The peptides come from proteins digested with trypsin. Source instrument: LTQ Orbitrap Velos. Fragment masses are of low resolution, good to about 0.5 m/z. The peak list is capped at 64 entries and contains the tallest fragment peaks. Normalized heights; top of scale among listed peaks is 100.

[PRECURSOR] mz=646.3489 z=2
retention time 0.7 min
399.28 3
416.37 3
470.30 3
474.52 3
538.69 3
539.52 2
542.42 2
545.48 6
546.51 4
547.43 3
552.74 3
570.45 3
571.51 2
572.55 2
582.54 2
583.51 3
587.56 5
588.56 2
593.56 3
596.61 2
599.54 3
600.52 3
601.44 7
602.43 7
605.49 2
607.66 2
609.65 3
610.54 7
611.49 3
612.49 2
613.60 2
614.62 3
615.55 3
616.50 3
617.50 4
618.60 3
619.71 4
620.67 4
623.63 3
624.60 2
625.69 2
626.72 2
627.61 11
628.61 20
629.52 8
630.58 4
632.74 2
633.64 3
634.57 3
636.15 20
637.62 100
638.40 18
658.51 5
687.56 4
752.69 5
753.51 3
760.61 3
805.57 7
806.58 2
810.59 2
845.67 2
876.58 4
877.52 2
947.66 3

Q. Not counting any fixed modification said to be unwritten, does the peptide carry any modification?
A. None to report.

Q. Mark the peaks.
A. 416.37 -> y3, 545.48 -> y4, 658.51 -> y5, 805.57 -> y6, 947.66 -> y8, 470.30 -> b5-NH3, 637.62 -> precursor-H2O²⁺, 806.58 -> y6 13C

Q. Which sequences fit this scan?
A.
1. QSEAAFLEIKR 0.99

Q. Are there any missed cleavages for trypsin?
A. Count: 1. Location: after K10.

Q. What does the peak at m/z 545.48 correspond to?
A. m/z 545.48 = y4; the last 4 residues (EIKR), charge 1+.

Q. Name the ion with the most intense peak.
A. What appears at m/z 637.62 is precursor-H2O²⁺, namely the whole peptide after loss of water.

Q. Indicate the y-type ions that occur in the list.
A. y3, y4, y5, y6 and y8.